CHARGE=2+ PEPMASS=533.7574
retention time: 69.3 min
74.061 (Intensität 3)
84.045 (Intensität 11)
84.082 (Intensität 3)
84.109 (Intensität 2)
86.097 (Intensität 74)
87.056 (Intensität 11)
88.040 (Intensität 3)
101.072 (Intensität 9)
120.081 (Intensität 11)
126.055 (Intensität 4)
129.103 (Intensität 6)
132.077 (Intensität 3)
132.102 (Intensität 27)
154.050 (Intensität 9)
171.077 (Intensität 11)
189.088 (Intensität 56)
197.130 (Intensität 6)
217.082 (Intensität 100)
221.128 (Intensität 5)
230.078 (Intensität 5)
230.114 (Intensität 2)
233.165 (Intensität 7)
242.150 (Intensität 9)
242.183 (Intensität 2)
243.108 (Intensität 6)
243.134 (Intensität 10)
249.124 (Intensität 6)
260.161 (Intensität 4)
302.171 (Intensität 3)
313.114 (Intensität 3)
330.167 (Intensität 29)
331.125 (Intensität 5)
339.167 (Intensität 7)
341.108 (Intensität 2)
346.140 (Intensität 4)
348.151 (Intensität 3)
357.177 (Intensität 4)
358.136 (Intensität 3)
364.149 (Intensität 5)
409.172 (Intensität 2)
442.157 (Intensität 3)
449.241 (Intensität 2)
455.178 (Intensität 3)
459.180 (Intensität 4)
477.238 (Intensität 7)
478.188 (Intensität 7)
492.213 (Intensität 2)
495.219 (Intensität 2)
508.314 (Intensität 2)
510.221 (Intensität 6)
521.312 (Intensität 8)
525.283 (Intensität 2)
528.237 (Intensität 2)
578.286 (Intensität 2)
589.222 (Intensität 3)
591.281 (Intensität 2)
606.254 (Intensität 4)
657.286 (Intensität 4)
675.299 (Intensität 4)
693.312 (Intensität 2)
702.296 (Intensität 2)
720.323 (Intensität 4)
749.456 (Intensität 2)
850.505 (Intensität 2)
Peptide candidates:
1. SEIFTDNQI | 0.99
Mods: none; Elemental formula: C46H71N11O18; Theoretical neutral mass: 1065.4979 Da; Bond coverage: 7 of 8; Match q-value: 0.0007; Protein's organism: Homo sapiens; Measured neutral mass: 1065.500 Da; Residues whose order the peaks leave open: S1-E2
Peak identities:
74.061 (Intensität 3) imm T
84.045 (Intensität 11) imm E-H2O
84.082 (Intensität 3) n/a
84.109 (Intensität 2) n/a
86.097 (Intensität 74) imm L/I
87.056 (Intensität 11) imm N
88.040 (Intensität 3) imm D
101.072 (Intensität 9) imm Q
120.081 (Intensität 11) imm F
126.055 (Intensität 4) n/a
129.103 (Intensität 6) n/a
132.077 (Intensität 3) n/a
132.102 (Intensität 27) y1
154.050 (Intensität 9) n/a
171.077 (Intensität 11) n/a
189.088 (Intensität 56) a2
197.130 (Intensität 6) n/a
217.082 (Intensität 100) b2
221.128 (Intensität 5) int. FT-CO
230.078 (Intensität 5) int. DN
230.114 (Intensität 2) n/a
233.165 (Intensität 7) n/a
242.150 (Intensität 9) y2-H2O
242.183 (Intensität 2) n/a
243.108 (Intensität 6) int. NQ
243.134 (Intensität 10) y2-NH3
249.124 (Intensität 6) int. FT
260.161 (Intensität 4) y2
302.171 (Intensität 3) a3
313.114 (Intensität 3) int. TDN-H2O
330.167 (Intensität 29) b3
331.125 (Intensität 5) int. TDN
339.167 (Intensität 7) n/a
341.108 (Intensität 2) n/a
346.140 (Intensität 4) int. FTD-H2O
348.151 (Intensität 3) n/a
357.177 (Intensität 4) y3-NH3
358.136 (Intensität 3) int. DNQ
364.149 (Intensität 5) int. FTD
409.172 (Intensität 2) n/a
442.157 (Intensität 3) n/a
449.241 (Intensität 2) a4
455.178 (Intensität 3) n/a
459.180 (Intensität 4) n/a
477.238 (Intensität 7) b4
478.188 (Intensität 7) n/a
492.213 (Intensität 2) n/a
495.219 (Intensität 2) n/a
508.314 (Intensität 2) n/a
510.221 (Intensität 6) n/a
521.312 (Intensität 8) n/a
525.283 (Intensität 2) n/a
528.237 (Intensität 2) n/a
578.286 (Intensität 2) b5
589.222 (Intensität 3) n/a
591.281 (Intensität 2) n/a
606.254 (Intensität 4) n/a
657.286 (Intensität 4) n/a
675.299 (Intensität 4) b6-H2O
693.312 (Intensität 2) b6
702.296 (Intensität 2) n/a
720.323 (Intensität 4) y6-NH3
749.456 (Intensität 2) n/a
850.505 (Intensität 2) n/a

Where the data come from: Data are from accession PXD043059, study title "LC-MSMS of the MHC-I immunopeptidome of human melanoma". Species sampled: Homo sapiens. Keep in mind that nobody digested this sample with a protease before measuring it. The instrument in this experiment was orbitrap.